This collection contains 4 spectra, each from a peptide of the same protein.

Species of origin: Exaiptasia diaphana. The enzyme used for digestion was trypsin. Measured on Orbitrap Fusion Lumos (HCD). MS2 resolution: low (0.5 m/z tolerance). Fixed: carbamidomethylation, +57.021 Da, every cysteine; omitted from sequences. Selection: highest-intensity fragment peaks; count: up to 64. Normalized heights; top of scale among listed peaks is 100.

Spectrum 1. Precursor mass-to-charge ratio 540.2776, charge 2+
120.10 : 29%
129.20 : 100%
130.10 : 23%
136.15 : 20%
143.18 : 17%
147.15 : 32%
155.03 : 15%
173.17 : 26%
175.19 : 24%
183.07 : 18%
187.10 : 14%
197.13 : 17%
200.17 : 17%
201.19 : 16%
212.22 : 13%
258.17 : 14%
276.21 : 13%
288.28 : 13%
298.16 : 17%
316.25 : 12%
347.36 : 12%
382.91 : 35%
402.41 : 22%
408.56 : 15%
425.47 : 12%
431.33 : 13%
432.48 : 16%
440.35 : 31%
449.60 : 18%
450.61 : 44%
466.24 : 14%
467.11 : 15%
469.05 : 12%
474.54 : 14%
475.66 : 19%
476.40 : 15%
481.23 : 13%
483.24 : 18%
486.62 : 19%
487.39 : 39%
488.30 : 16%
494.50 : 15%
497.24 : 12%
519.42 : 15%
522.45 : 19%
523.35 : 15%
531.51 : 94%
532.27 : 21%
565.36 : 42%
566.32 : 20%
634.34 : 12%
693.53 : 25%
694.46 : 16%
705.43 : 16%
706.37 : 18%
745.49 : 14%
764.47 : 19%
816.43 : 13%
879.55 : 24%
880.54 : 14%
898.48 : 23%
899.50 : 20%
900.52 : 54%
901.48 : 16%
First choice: EADAKYNLR (almost certain)
Fragment annotation: 531.51 = prec-H2O(2+), 565.36 = y4, 382.91 = y6(2+), 440.35 = y7(2+), 173.17 = a2, 693.53 = y5, 879.55 = y7, 175.19 = y1, 402.41 = y3, 566.32 = y4 M+1, 136.15 = Imm-Y, 764.47 = y6, 183.07 = b2-H2O, 298.16 = b3-H2O, 201.19 = b2, 880.54 = y7 M+1, 288.28 = y2, 497.24 = b5-H2O, 347.36 = y5(2+), 316.25 = b3

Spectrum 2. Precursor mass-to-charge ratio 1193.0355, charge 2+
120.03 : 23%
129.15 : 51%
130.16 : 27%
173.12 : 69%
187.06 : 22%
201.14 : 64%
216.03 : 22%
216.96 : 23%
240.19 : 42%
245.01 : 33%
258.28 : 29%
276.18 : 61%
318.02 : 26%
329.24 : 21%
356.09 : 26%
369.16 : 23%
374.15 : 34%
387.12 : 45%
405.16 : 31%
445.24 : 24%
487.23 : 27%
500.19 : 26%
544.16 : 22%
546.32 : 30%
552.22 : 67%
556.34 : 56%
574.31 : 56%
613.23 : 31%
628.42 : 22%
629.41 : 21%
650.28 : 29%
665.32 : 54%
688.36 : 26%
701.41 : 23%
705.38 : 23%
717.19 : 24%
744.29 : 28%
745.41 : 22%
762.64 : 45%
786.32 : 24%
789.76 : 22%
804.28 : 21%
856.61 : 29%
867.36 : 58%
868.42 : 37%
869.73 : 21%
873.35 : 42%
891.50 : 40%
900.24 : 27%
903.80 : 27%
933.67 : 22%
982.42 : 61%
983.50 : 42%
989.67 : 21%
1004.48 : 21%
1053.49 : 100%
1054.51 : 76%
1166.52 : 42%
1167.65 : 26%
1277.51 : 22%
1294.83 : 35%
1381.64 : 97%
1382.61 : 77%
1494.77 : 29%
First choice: SIEDEMGEISQIADSDLFEKE (almost certain)
Fragment annotation: 1053.49 = y9, 1381.64 = y12, 1382.61 = y12 M+1, 1054.51 = y9 M+1, 173.12 = a2, 552.22 = y4, 201.14 = b2, 982.42 = y8, 276.18 = y2, 867.36 = y7, 556.34 = b5-H2O, 574.31 = b5, 665.32 = y5, 983.50 = y8 M+1, 873.35 = b8-H2O, 1166.52 = y10, 891.50 = b8, 868.42 = y7 M+1, 1294.83 = y11, 405.16 = y3, 258.28 = y2-H2O, 1494.77 = y13, 744.29 = b7-H2O, 1167.65 = y10 M+1, 445.24 = b4, 705.38 = b6, 120.03 = Imm-F, 1277.51 = y11-NH3, 1004.48 = b9

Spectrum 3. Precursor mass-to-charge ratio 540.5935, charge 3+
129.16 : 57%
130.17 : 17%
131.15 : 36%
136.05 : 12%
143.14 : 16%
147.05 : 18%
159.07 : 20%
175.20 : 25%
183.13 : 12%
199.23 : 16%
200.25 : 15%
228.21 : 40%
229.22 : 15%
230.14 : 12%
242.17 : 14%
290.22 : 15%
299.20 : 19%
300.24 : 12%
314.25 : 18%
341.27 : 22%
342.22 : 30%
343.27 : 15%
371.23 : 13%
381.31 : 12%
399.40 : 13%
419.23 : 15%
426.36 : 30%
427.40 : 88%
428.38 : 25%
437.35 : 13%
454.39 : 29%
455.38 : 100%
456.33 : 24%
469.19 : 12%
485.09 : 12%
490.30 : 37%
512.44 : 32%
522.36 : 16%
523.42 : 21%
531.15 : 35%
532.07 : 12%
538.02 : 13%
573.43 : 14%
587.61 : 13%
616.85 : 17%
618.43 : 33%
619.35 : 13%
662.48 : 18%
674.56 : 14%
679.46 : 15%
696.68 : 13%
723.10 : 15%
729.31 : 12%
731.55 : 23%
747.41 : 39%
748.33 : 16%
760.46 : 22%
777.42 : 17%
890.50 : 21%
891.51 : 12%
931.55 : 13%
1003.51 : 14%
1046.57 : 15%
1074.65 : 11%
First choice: LNAM[Oxidation]KDAIEQAEDR (almost certain)
Fragment annotation: 228.21 = b2, 747.41 = y6, 490.30 = y4, 618.43 = y5, 175.20 = y1, 760.46 = b7, 299.20 = b3, 748.33 = y6 M+1, 419.23 = y3, 290.22 = y2, 1046.57 = y9, 619.35 = y5 M+1, 437.35 = b8(2+), 931.55 = y8

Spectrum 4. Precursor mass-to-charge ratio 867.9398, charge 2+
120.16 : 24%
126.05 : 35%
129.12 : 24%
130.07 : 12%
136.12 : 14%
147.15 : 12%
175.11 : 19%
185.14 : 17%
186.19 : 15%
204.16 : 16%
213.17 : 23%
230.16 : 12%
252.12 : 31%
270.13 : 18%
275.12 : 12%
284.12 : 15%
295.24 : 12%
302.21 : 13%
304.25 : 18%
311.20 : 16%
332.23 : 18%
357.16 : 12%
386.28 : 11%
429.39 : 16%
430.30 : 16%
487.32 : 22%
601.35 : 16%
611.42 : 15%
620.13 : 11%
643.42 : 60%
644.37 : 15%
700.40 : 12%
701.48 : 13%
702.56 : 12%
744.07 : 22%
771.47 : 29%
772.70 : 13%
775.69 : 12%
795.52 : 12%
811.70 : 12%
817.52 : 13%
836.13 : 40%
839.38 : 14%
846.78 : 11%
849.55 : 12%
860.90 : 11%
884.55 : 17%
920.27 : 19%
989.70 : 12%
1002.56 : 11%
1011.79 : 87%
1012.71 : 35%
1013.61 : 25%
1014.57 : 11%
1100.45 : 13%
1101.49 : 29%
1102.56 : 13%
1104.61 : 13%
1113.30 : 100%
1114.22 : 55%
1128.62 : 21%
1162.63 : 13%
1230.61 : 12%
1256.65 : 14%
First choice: IAFM[Oxidation]QDELKPLEER (almost certain)
Fragment annotation: 643.42 = y5, 771.47 = y6, 1013.61 = y8, 120.16 = Imm-F, 1128.62 = y9, 175.11 = y1, 332.23 = b3, 304.25 = a3 or y2, 884.55 = y7, 185.14 = b2, 644.37 = y5 M+1, 1256.65 = y10, 811.70 = y13(2+), 1014.57 = y8 M+1

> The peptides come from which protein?
Tropomyosin (A0A913XTS2).

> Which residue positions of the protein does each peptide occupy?
LNAMKDAIEQAEDR (8-21), EADAKYNLR (22-30), IAFMQDELKPLEER (183-196), SIEDEMGEISQIADSDLFEKE (227-247).

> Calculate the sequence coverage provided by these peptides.
That is 58 of 247 residues, so 23%.